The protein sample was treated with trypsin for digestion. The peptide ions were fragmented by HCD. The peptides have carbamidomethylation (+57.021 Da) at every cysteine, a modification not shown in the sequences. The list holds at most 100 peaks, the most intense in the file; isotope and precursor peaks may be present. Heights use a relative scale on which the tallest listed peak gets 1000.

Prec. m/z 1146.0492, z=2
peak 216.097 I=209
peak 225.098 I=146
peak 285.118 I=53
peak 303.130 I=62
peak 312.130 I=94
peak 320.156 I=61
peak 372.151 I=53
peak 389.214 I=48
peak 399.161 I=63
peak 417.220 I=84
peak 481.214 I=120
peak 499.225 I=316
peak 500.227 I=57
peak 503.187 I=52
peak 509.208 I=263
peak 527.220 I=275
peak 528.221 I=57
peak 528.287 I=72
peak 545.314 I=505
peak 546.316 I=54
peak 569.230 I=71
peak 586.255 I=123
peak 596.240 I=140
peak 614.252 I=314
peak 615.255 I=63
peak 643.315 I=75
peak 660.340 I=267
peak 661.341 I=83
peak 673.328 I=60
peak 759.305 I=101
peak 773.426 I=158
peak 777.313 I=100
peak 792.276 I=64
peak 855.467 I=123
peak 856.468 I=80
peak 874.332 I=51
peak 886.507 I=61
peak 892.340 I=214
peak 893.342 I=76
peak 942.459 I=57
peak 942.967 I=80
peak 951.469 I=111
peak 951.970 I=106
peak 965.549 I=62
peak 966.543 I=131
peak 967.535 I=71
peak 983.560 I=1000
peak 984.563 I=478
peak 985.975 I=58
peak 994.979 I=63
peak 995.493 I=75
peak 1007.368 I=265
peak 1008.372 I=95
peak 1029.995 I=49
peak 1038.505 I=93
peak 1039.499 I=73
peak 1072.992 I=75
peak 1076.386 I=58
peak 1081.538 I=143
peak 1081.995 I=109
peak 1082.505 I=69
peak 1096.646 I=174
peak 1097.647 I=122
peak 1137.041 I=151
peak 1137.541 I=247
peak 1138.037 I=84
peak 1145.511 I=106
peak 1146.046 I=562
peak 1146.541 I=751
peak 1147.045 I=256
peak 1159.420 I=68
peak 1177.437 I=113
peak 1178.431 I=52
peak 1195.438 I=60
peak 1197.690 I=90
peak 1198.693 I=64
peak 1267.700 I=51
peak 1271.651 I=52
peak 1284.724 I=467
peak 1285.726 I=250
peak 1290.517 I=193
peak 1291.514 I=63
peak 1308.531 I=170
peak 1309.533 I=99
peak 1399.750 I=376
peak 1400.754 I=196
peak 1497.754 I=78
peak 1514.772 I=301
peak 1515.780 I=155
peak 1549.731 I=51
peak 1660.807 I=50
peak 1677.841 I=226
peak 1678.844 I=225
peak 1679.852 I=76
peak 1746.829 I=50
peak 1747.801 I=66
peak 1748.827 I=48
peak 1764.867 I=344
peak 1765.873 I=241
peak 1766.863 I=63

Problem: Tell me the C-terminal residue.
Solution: Lysine [K].

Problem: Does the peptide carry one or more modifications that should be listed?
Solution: Negative.

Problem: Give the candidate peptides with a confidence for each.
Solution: SQSSHSYDDSTLPLIDRNQK, probability 99%

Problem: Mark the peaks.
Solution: y8 = 983.56, parent 2+ iso1 = 1146.54, parent 2+ = 1146.05, y4 = 545.31, y8 iso1 = 984.56, y11 = 1284.72, y12 = 1399.75, y15 = 1764.87, a5 = 499.23, b6 = 614.25, y13 = 1514.77, b5 = 527.22, y5 = 660.34, b9 = 1007.37, b5-H2O = 509.21, parent 2+ iso2 = 1147.05, y11 iso1 = 1285.73, parent-NH3 2+ = 1137.54, y15 iso1 = 1765.87, y14 = 1677.84, y14 iso1 = 1678.84, b8 = 892.34, b2 = 216.10, y12 iso1 = 1400.75, b12-H2O = 1290.52, y9 = 1096.65, b12 = 1308.53, y6 = 773.43, y13 iso1 = 1515.78, parent-H2O 2+ = 1137.04, int(SH) = 225.10, b6-H2O = 596.24, y8-NH3 = 966.54, a6 = 586.26, y9 iso1 = 1097.65, b11-H2O = 1177.44, y16 2+ = 951.47, y16 2+ iso1 = 951.97, b7-H2O = 759.31, b7 = 777.31, b12 iso1 = 1309.53, b9 iso1 = 1008.37, int(SSH) = 312.13, y18 2+ = 1038.51, y10 = 1197.69, parent-NH3 2+ iso1 = 1138.04, y5 iso1 = 661.34, y16-H2O 2+ iso1 = 942.97, y13-NH3 = 1497.75, b8 iso1 = 893.34, y14 iso2 = 1679.85, y5-NH3 = 643.32, b19 2+ = 1072.99, y4-NH3 = 528.29, y10 iso1 = 1198.69, b12-H2O iso1 = 1291.51, int(SSHS) = 399.16, y15 iso2 = 1766.86, y17 2+ = 994.98, b6 iso1 = 615.26, y8-H2O = 965.55, b3 = 303.13, y7 = 886.51, b11 = 1195.44, b10-H2O = 1076.39, y17-H2O 2+ = 985.98, b5 iso1 = 528.22, y16-H2O 2+ = 942.46, a5 iso1 = 500.23, y4 iso1 = 546.32, b4-H2O = 372.15, b3-H2O = 285.12, b11-H2O iso1 = 1178.43, int(HSYD) = 503.19, y11-NH3 = 1267.70, b8-H2O = 874.33, y14-NH3 = 1660.81, y18-NH3 2+ = 1030.00, y3 = 389.21

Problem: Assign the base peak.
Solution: m/z 983.560 is y8: the last 8 residues (PLIDRNQK), charge 1+.